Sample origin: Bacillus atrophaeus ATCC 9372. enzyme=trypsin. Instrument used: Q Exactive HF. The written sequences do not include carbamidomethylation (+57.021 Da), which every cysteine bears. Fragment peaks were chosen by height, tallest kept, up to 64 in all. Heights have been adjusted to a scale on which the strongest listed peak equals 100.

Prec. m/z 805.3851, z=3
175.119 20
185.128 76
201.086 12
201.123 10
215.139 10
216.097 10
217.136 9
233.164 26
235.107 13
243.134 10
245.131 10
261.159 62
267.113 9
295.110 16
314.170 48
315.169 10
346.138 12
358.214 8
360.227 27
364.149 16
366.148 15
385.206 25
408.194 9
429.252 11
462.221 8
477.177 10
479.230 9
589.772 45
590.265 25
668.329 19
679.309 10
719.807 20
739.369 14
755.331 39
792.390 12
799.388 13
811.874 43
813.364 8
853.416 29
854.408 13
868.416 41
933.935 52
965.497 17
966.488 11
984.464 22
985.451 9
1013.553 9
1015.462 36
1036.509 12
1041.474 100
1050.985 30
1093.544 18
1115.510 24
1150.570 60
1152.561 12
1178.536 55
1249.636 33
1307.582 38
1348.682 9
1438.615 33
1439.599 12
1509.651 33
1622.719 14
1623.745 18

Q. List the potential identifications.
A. ALEAYMILAMEHGMNASTFSAR
Estimated probability: 99%

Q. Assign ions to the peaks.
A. y1 = 175.119, b2 = 185.128, internal-EA = 201.086, internal-LE-CO = 215.139, internal-MI-CO = 217.136, internal-AY = 235.107, internal-LE = 243.134, internal-MI = 245.131, internal-YM = 295.110, b3 = 314.170, internal-EAY-H2O = 346.138, internal-MIL = 358.214, internal-EAY = 364.149, internal-AYM = 366.148, b4 = 385.206, internal-YMI = 408.194, internal-MILA = 429.252, internal-AYMI = 479.230, y11²⁺ = 589.772, y6 = 668.329, b6 = 679.309, y13²⁺ = 719.807, y7 = 739.369, y14²⁺ = 755.331, b7 = 792.390, precursor-H2O³⁺ = 799.388, y15²⁺ = 811.874, y8 = 853.416, y16²⁺ = 868.416, y17²⁺ = 933.935, y9 = 984.464, y18²⁺ = 1015.462, y10 = 1041.474, y19²⁺ = 1050.985, y20²⁺ = 1115.510, y11 = 1178.536, y12 = 1307.582, y13 = 1438.615, y14 = 1509.651, y15 = 1622.719
Apparently also in the isolation window: LFVVGGAGSLFVDEAK/2 at m/z 804.93, with b2 = 261.159, b3 = 360.227, y4 = 462.221, y9 = 965.497, y11 = 1093.544, y12 = 1150.570, y13 = 1249.636